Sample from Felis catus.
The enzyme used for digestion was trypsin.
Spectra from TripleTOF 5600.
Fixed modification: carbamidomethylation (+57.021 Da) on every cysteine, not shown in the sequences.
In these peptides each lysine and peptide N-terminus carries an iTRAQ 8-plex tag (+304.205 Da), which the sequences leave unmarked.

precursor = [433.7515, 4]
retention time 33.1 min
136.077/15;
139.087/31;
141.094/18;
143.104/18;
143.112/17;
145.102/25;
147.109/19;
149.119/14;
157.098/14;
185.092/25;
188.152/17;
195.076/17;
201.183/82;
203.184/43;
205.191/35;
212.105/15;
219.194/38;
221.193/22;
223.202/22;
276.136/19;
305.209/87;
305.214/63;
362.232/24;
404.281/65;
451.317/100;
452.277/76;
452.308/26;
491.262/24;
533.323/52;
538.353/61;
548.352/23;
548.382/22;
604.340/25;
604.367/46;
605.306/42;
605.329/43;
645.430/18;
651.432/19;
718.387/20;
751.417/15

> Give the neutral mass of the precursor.
1730.977 Da, which is the difference m/z − 1.00728 multiplied by 4.

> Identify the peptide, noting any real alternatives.
VEAFQTTISK (0.90)

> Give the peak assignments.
{"305.214": "whole tag", "404.281": "b(1)", "451.317": "y(1)", "533.323": "b(2)", "538.353": "y(2)", "604.367": "b(3)", "651.432": "y(3)", "751.417": "b(4)"}

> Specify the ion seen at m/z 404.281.
Peak m/z 404.281 -> b(1): the first residue (V), charge 1+.

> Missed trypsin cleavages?
None were missed.

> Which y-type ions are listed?
y1, y2 and y3.

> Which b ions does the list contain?
b1, b2, b3 and b4.